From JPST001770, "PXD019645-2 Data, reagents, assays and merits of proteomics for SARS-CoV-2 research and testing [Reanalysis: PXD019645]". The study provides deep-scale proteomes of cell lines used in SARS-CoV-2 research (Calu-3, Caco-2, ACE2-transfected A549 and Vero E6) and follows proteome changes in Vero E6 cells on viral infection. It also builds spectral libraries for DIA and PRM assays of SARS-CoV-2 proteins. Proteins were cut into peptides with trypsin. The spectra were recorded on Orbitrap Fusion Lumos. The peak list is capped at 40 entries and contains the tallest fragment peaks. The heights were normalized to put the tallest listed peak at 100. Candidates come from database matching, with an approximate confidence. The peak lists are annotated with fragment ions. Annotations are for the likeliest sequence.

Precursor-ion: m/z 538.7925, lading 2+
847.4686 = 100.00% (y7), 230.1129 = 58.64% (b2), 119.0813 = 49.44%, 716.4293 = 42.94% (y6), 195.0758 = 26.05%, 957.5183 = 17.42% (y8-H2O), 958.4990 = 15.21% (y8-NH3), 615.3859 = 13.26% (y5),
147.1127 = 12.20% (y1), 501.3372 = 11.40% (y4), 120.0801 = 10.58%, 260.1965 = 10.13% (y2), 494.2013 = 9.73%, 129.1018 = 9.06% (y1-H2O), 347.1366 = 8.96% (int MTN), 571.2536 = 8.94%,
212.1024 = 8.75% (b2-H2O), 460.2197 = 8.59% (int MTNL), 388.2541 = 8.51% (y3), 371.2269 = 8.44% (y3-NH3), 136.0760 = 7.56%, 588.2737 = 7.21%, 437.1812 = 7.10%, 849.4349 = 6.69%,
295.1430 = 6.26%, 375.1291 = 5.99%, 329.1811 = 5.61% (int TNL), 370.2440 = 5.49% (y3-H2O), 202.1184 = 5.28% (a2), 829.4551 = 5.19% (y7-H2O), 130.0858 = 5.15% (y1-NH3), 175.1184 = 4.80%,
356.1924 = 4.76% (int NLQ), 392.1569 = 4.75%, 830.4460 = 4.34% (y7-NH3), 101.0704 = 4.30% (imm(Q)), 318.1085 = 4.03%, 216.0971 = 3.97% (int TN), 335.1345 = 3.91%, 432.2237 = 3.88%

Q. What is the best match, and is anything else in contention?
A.
- TQMTNLQLK	0.99

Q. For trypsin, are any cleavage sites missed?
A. The peptide contains none.

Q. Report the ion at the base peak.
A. At m/z 847.4686 the ion is y7, which denotes the last 7 residues (MTNLQLK), charge 1+.

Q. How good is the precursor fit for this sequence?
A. A theoretical m/z of 538.7921 puts the error at +0.8 ppm.